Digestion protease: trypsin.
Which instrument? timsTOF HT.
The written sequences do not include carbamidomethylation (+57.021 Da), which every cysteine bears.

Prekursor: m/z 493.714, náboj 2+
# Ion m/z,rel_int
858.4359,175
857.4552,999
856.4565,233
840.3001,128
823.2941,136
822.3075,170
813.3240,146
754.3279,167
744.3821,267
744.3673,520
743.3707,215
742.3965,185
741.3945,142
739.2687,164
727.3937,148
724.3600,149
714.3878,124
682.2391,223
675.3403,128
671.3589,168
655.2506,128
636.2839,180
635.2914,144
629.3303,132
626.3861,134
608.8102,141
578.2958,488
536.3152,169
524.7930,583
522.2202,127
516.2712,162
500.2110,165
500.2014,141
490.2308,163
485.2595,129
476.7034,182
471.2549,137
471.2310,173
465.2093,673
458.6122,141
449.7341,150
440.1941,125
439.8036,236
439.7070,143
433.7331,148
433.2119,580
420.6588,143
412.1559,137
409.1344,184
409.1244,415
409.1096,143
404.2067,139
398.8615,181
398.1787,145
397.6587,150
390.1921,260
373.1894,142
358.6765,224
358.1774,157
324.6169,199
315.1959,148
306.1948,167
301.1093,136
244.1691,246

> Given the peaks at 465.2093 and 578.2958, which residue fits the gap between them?
The separation is 113.0865, consistent with leucine or isoleucine (L/I) at residue mass 113.0841.

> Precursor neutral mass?
Subtract 1.00728 from the m/z and multiply the result by 2: 985.413 Da.

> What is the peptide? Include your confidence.
1. [-17.0265]-QCHICGTK (0.99)

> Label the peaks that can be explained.
465.2093 y4; 578.2958 y5; 409.1244 b3; 682.2391 b5; 822.3075 b7-H2O; 739.2687 b6; 358.1774 y6^2; 420.6588 b7^2; 823.2941 b7-NH3; 840.3001 b7; 522.2202 b4

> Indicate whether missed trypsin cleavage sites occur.
Count: 0.

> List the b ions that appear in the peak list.
b3, b4, b5, b6 and b7.

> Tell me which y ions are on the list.
y4, y5 and y6.

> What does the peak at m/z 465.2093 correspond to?
mz=465.2093; ion=y4; description=the last 4 residues (CGTK), charge 1+